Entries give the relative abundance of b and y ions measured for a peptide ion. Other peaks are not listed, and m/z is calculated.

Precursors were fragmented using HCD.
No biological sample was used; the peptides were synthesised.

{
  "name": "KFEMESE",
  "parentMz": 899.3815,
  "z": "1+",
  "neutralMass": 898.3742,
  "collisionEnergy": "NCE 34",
  "msms": [[148.060, 28, "y1"], [235.092, 58, "y2"], [276.171, 50, "b2"], [364.135, 17, "y3"], [405.213, 100, "b3"], [495.176, 14, "y4"], [536.254, 60, "b4"], [624.218, 12, "y5"], [665.296, 62, "b5"], [752.328, 29, "b6"], [771.287, 6, "y6"]]
}

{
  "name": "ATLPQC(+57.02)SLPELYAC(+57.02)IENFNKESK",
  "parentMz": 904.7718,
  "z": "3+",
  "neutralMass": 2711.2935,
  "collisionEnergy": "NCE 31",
  "msms": [[147.113, 21, "y1"], [173.092, 28, "b2"], [234.145, 29, "y2"], [363.187, 10, "y3"], [605.325, 16, "y5"], [670.319, 22, "y11++"], [751.851, 16, "y12++"], [752.394, 12, "y6"], [866.437, 33, "y7"], [871.434, 10, "b8"], [921.441, 100, "y15++"], [995.479, 40, "y8"], [1021.499, 23, "y17++"], [1101.514, 46, "y18++"], [1108.563, 18, "y9"], [1165.543, 15, "y19++"], [1214.070, 58, "y20++"], [1268.594, 23, "y10"], [1339.631, 27, "y11"], [1502.694, 13, "y12"], [1841.874, 17, "y15"]]
}

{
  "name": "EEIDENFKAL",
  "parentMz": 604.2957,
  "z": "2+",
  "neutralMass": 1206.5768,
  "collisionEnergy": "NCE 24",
  "msms": [[132.102, 24, "y1"], [203.139, 46, "y2"], [259.092, 61, "b2"], [331.234, 35, "y3"], [372.177, 10, "b3"], [418.711, 5, "y7++"], [475.253, 28, "y8++"], [478.302, 22, "y4"], [487.203, 3, "b4"], [538.748, 12, "b9++"], [592.345, 41, "y5"], [616.246, 4, "b5"], [721.388, 33, "y6"], [730.289, 4, "b6"], [836.415, 100, "y7"], [877.357, 8, "b7"], [949.499, 65, "y8"], [1005.452, 9, "b8"], [1076.490, 10, "b9"]]
}

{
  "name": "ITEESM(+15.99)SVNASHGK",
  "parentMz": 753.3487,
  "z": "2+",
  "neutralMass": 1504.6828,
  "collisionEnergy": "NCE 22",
  "msms": [[204.134, 31, "y2"], [215.139, 24, "b2"], [341.193, 18, "y3"], [344.182, 7, "b3"], [428.225, 19, "y4"], [473.224, 27, "b4"], [499.262, 18, "y5"], [517.240, 8, "y10++"], [560.256, 8, "b5"], [581.761, 20, "y11++"], [613.305, 45, "y6"], [646.283, 100, "y12++"], [696.807, 91, "y13++"], [707.292, 11, "b6"], [712.374, 32, "y7"], [794.324, 5, "b7"], [799.406, 45, "y8"], [893.392, 10, "b8"], [946.441, 23, "y9"], [1033.473, 56, "y10"], [1078.472, 12, "b10"], [1162.516, 30, "y11"], [1165.504, 6, "b11"], [1291.558, 28, "y12"], [1302.563, 29, "b12"]]
}

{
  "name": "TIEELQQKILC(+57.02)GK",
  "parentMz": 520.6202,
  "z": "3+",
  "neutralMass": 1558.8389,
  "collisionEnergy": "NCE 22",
  "msms": [[147.113, 1, "y1"], [204.134, 1, "y2"], [215.139, 18, "b2"], [344.182, 1, "b3"], [359.718, 1, "y6++"], [364.165, 1, "y3"], [423.747, 1, "y7++"], [473.224, 1, "b4"], [477.249, 1, "y4"], [485.764, 1, "b8++"], [487.776, 1, "y8++"], [544.318, 3, "y9++"], [586.308, 1, "b5"], [590.333, 1, "y5"], [608.840, 7, "y10++"], [673.361, 100, "y11++"], [678.863, 1, "b11++"], [718.428, 1, "y6"], [729.903, 3, "y12++"], [846.487, 1, "y7"], [970.520, 1, "b8"], [974.545, 1, "y8"]]
}

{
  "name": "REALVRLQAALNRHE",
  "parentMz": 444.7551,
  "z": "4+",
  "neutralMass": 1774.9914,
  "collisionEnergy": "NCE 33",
  "msms": [[148.060, 32, "y1"], [221.114, 2, "y3++"], [235.640, 1, "b4++"], [242.485, 1, "b6+++"], [278.135, 7, "y4++"], [285.119, 16, "y2"], [285.174, 1, "b5++"], [286.151, 5, "b2"], [322.866, 6, "b8+++"], [334.677, 13, "y5++"], [346.545, 1, "b9+++"], [357.188, 24, "b3"], [363.224, 19, "b6++"], [370.196, 5, "y6++"], [405.714, 3, "y7++"], [419.767, 20, "b7++"], [436.249, 7, "y11+++"], [441.220, 13, "y3"], [470.272, 19, "b4"], [483.796, 87, "b8++"], [497.623, 2, "y13+++"], [497.967, 48, "b13+++"], [519.314, 100, "b9++"], [526.286, 3, "y9++"], [543.653, 27, "b14+++"], [554.833, 93, "b10++"], [555.263, 67, "y4"], [569.341, 4, "b5"], [604.336, 2, "y10++"], [611.375, 9, "b11++"], [653.871, 4, "y11++"], [668.347, 35, "y5"], [710.413, 2, "y12++"], [725.442, 6, "b6"], [739.385, 10, "y6"], [745.931, 3, "y13++"], [746.447, 9, "b13++"], [810.422, 4, "y7"]]
}

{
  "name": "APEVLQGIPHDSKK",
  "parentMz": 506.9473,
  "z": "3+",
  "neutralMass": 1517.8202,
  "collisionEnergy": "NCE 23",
  "msms": [[147.113, 20, "y1"], [169.097, 38, "b2"], [298.140, 16, "b3"], [356.193, 43, "y6++"], [397.208, 19, "b4"], [412.735, 9, "y7++"], [441.246, 16, "y8++"], [477.267, 15, "y4"], [505.275, 23, "y9++"], [561.817, 40, "y10++"], [579.301, 14, "b11++"], [611.351, 39, "y11++"], [675.872, 100, "y12++"], [695.372, 24, "b7"], [711.378, 38, "y6"], [724.399, 20, "y13++"], [808.456, 7, "b8"]]
}

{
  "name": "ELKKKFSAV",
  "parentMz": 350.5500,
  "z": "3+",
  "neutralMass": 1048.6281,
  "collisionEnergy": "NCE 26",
  "msms": [[118.086, 100, "y1"], [189.123, 6, "y2"], [243.134, 3, "b2"], [387.747, 1, "b6++"], [404.258, 9, "y7++"], [431.263, 7, "b7++"], [460.800, 8, "y8++"], [466.782, 47, "b8++"], [499.324, 2, "b4"], [551.319, 3, "y5"], [627.419, 2, "b5"], [679.414, 3, "y6"]]
}

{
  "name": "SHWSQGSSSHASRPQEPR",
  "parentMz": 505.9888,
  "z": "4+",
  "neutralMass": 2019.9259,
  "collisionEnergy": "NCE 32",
  "msms": [[175.119, 18, "y1"], [225.098, 100, "b2"], [272.172, 70, "y2"], [359.856, 16, "y9+++"], [411.178, 15, "b3"], [435.233, 18, "y7++"], [470.752, 21, "y8++"], [537.593, 26, "y15+++"], [539.281, 23, "y9++"], [582.797, 22, "y10++"], [626.313, 17, "y11++"], [626.326, 17, "y5"], [645.305, 11, "y17+++"], [669.829, 16, "y12++"], [698.340, 87, "y13++"], [762.369, 30, "y14++"], [805.885, 64, "y15++"]]
}

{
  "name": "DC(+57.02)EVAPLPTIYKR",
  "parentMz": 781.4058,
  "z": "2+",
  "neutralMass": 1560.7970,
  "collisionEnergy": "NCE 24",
  "msms": [[175.119, 3, "y1"], [276.065, 17, "b2"], [303.214, 1, "y2"], [389.235, 1, "y6++"], [405.107, 46, "b3"], [466.277, 4, "y3"], [494.303, 5, "y8++"], [504.176, 39, "b4"], [529.821, 8, "y9++"], [575.213, 29, "b5"], [579.356, 6, "y10++"], [579.361, 6, "y4"], [643.877, 6, "y11++"], [672.266, 2, "b6"], [680.409, 1, "y5"], [723.892, 16, "y12++"], [777.462, 20, "y6"], [785.350, 3, "b7"], [882.403, 1, "b8"], [890.546, 3, "y7"], [983.450, 1, "b9"], [987.599, 100, "y8"], [1058.636, 43, "y9"], [1096.534, 1, "b10"], [1157.704, 10, "y10"], [1259.598, 1, "b11"], [1286.747, 4, "y11"], [1387.693, 1, "b12"]]
}

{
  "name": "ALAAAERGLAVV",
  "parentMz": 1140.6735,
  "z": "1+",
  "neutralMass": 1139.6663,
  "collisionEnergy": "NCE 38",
  "msms": [[185.128, 50, "b2"], [217.155, 5, "y2"], [256.166, 100, "b3"], [327.203, 69, "b4"], [398.240, 38, "b5"], [527.282, 17, "b6"], [614.398, 52, "y6"], [683.383, 54, "b7"], [740.405, 15, "b8"], [743.441, 9, "y7"], [814.478, 5, "y8"], [853.489, 7, "b9"], [885.515, 8, "y9"], [924.526, 18, "b10"], [956.552, 7, "y10"], [1023.595, 14, "b11"]]
}

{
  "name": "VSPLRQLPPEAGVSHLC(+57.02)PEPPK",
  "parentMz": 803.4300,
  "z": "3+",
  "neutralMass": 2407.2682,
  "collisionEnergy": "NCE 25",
  "msms": [[147.113, 9, "y1"], [187.108, 5, "b2"], [244.166, 16, "y2"], [341.218, 89, "y3"], [446.274, 7, "b8++"], [489.247, 8, "y8++"], [532.763, 16, "y9++"], [559.322, 5, "b10++"], [567.314, 9, "y5"], [582.298, 6, "y10++"], [594.840, 4, "b11++"], [610.808, 8, "y11++"], [623.351, 16, "b12++"], [646.327, 18, "y12++"], [672.885, 4, "b13++"], [716.401, 5, "b14++"], [727.344, 17, "y6"], [759.375, 4, "y14++"], [784.931, 7, "b15++"], [794.488, 20, "b7"], [807.901, 31, "y15++"], [840.428, 17, "y7"], [841.473, 23, "b16++"], [921.488, 25, "b17++"], [977.487, 11, "y8"], [1034.536, 100, "b19++"], [1064.519, 19, "y9"], [1083.062, 5, "b20++"], [1111.591, 8, "y20++"], [1117.636, 8, "b10"], [1220.609, 8, "y11"], [1245.695, 5, "b12"], [1431.795, 5, "b14"]]
}

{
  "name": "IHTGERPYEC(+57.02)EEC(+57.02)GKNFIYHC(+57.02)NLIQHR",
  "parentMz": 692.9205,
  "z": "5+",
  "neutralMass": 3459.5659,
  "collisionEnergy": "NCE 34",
  "msms": [[175.119, 38, "y1"], [251.150, 100, "b2"], [277.164, 1, "y4++"], [312.178, 18, "y2"], [333.706, 1, "y5++"], [347.685, 1, "b6++"], [352.198, 8, "b3"], [414.205, 2, "y9+++"], [440.236, 37, "y3"], [470.743, 12, "y7++"], [538.262, 2, "b5"], [539.272, 27, "y8++"], [542.265, 2, "b9++"], [553.320, 38, "y4"], [616.266, 3, "b15+++"], [620.804, 15, "y9++"], [622.280, 4, "b10++"], [653.986, 7, "y15+++"], [666.405, 19, "y5"], [677.346, 9, "y10++"], [686.801, 4, "b11++"], [697.000, 2, "y16+++"], [703.304, 3, "b17+++"], [750.880, 10, "y11++"], [780.448, 33, "y6"], [795.353, 2, "b19+++"], [807.902, 17, "y12++"], [836.372, 3, "y19+++"], [871.949, 2, "y13++"], [900.460, 8, "y14++"], [940.478, 38, "y7"], [980.475, 6, "y15++"], [1044.996, 3, "y16++"], [1077.537, 14, "y8"], [1240.600, 10, "y9"], [1372.595, 1, "b11"]]
}